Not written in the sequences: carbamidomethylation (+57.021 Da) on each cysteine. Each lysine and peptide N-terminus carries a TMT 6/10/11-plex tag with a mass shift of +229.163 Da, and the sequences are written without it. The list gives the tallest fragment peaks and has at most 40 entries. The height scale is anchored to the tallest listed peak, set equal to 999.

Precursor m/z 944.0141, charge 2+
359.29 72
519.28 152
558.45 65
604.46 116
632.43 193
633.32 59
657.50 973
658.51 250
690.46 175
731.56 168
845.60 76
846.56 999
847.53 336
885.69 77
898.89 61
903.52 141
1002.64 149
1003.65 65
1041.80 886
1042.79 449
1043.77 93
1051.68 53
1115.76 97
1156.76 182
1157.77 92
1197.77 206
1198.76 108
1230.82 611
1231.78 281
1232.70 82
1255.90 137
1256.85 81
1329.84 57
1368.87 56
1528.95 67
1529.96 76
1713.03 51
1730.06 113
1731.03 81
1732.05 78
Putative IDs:
1) ECLVDGVLDVGNVLR	secure
PTMs: only the fixed ones
Chemical formula: C78[13C]4H140N21[15N]O26S
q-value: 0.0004
From protein: PARP-type domain-containing protein (PECAL_1P32230, A0A8J2WV09)
Residues: 183-197
Taxon: Pelagomonas calceolata
Assignments:
558.45 → y5
657.50 → y6
885.69 → y8
1041.80 → y10
1156.76 → y11
1255.90 → y12
1528.95 → y14
359.29 → b1
519.28 → b2
632.43 → b3
731.56 → b4
846.56 → b5
903.52 → b6
1002.64 → b7
1115.76 → b8
1230.82 → b9
1329.84 → b10
1713.03 → b14
604.46 → a3
633.32 → b3 isotope
658.51 → y6 isotope
847.53 → b5 isotope
1003.65 → b7 isotope
1042.79 → y10 isotope
1157.77 → y11 isotope
1231.78 → b9 isotope
1256.85 → y12 isotope
1529.96 → y14 isotope

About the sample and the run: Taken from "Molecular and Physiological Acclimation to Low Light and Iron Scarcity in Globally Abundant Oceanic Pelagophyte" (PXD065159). The sample was taken from Pelagomonas calceolata. The study examines how the marine pelagophyte Pelagomonas calceolata acclimates to combined iron and light limitation. Cultures grown at high or low light and iron replete, deplete, or iron-resupplied were sampled at day and night for TMT-labelled proteomics, pooled into five TMT 10-plex sets with internal reference channels and fractionated by high-pH chromatography. Experimental condition: strain: CCMP1756; material: cells; medium: Aquil synthetic seawater; mixed conditions: iron replete, deplete and resupply at high and low light, day and night, plus pooled reference; fraction: 9. The protease used was trypsin. Spectra from LTQ Orbitrap Velos, fragmentation method CID. The fragment scans are low resolution (about ±0.5 m/z).